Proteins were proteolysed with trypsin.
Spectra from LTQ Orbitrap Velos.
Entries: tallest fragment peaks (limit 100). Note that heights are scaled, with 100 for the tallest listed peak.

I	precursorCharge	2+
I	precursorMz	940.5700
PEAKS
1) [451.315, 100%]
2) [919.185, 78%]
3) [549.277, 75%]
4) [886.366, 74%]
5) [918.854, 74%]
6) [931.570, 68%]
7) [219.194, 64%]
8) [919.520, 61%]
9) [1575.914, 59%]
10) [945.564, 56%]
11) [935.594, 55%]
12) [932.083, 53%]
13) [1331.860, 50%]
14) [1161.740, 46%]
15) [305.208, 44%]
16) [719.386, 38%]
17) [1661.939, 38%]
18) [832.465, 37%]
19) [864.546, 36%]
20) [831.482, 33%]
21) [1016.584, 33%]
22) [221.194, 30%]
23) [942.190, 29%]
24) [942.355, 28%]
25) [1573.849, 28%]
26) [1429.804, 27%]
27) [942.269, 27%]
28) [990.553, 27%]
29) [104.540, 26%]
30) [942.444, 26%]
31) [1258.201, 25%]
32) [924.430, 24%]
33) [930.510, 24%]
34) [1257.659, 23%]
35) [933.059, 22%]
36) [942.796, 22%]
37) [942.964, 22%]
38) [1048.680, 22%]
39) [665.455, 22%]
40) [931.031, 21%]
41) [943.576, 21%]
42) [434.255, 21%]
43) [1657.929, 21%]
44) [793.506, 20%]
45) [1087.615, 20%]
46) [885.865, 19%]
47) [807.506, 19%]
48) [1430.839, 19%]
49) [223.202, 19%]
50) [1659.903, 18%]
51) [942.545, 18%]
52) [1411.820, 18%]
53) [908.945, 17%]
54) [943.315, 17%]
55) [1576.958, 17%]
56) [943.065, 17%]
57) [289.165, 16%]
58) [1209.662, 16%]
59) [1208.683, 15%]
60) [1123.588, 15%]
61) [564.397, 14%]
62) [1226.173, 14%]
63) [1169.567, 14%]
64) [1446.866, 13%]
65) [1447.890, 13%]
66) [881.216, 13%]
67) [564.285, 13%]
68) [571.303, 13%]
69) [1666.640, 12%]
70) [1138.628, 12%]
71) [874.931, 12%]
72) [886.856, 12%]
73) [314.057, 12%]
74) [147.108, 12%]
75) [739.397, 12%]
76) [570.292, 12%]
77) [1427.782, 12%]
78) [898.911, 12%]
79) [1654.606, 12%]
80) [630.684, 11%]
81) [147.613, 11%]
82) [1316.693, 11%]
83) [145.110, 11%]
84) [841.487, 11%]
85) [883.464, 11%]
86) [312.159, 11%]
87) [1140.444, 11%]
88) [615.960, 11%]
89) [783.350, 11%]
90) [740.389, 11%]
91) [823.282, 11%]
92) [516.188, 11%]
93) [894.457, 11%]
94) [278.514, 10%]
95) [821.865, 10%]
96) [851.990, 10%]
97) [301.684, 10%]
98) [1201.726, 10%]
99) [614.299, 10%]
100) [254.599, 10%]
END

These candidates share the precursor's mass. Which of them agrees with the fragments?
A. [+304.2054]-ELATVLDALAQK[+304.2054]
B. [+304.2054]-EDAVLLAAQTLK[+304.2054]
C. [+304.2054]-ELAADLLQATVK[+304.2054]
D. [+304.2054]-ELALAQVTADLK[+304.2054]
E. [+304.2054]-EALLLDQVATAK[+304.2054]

Chosen: B ([+304.2054]-EDAVLLAAQTLK[+304.2054]). Count of matched b and y ions: 5 for A, 18 for B, 4 for C, 6 for D and 6 for E.

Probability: 0.99
Matched peaks: 434.255 -> b1 | 451.315 -> y1 | 549.277 -> b2 | 564.397 -> y2 | 665.455 -> y3 | 719.386 -> b4 | 793.506 -> y4 | 832.465 -> b5 | 864.546 -> y5 | 931.570 -> precursor-H2O²⁺ | 935.594 -> y6 | 945.564 -> b6 | 1016.584 -> b7 | 1048.680 -> y7 | 1087.615 -> b8 | 1161.740 -> y8 | 1331.860 -> y10 | 1411.820 -> b11-H2O | 1429.804 -> b11 | 1446.866 -> y11